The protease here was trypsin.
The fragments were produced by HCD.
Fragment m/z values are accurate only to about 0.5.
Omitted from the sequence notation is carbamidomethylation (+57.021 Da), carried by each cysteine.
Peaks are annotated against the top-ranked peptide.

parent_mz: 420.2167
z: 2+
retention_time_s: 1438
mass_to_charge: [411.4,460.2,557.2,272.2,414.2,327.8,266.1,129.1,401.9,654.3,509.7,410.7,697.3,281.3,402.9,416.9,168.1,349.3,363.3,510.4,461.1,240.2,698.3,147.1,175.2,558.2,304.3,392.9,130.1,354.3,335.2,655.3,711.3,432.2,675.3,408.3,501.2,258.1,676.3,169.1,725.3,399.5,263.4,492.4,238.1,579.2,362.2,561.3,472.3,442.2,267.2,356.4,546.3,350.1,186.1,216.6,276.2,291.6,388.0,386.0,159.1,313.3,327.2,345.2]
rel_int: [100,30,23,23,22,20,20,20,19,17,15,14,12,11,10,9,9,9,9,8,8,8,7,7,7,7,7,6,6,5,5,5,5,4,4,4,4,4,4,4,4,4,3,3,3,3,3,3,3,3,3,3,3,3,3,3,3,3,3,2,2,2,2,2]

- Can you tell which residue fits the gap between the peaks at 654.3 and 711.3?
  Subtraction gives 57.0, which matches the residue mass of glycine (G) (57.0).

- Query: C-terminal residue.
  It is lysine (K).

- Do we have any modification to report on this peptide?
  No reportable modification.

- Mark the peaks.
  y1 = 147.1, y2 = 276.2, y3 = 363.3, y4 = 460.2, y5 = 557.2, y6 = 654.3, y6++ = 327.8, y7 = 711.3, b2 = 186.1, y1-H2O = 129.1, y2-H2O = 258.1, y3-H2O = 345.2, y4-H2O = 442.2, b2-H2O = 168.1, b3-NH3 = 266.1, b4-H2O = 362.2, b6-H2O = 546.3, b7-H2O = 675.3, prec-H2O++ = 411.4, y4 isotope = 461.1, y5 isotope = 558.2, y6 isotope = 655.3

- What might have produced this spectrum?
  QGPPPSEK
Confidence: 99%
Alternatives: none close